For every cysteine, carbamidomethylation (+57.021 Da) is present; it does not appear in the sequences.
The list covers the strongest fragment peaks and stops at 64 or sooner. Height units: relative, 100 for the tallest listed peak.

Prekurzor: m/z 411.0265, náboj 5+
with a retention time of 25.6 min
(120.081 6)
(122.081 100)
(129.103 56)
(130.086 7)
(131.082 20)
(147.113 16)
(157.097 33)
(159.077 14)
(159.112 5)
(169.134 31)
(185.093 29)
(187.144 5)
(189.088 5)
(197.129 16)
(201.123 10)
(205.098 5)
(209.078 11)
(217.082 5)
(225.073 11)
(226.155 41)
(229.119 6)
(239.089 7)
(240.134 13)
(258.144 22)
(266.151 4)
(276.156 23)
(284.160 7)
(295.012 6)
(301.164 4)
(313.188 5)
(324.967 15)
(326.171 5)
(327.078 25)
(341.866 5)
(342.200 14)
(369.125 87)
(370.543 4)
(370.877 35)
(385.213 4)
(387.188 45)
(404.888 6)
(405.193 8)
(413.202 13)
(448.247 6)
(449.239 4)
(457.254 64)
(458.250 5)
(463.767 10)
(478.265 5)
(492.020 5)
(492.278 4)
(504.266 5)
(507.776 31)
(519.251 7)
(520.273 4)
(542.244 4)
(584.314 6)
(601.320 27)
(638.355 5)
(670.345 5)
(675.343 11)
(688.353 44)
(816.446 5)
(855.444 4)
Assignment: SPVEEKGKSPVPKSPVEEK
Estimated probability: 99%
Modified residues: none; Chemical formula: C90H151N23O31; Calculated mass: 2050.0946 Da; Matched intensity: 43%; Cleavages seen: 16 of 18; Observed mass: 2050.096 Da
Fragment matches: 129.10: y1-H2O, 130.09: y1-NH3, 147.11: y1, 157.10: a2, 185.09: b2, 258.14: y2-H2O, 266.15: b3-H2O, 276.16: y2, 284.16: b3, 301.16: y5++, 313.19: int KSP, 326.17: int PVE, 370.54: y10+++, 387.19: y3-H2O, 405.19: y3, 413.20: b4, 448.25: y8-H2O++, 457.25: y8++, 504.27: y4, 520.27: b10++, 542.24: b5, 601.32: y5, 670.35: b6, 688.35: y6, 816.45: y7, 855.44: b8

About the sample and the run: The analysed material came from Homo sapiens. Proteolytic enzyme: trypsin. Fragment ions were generated by HCD.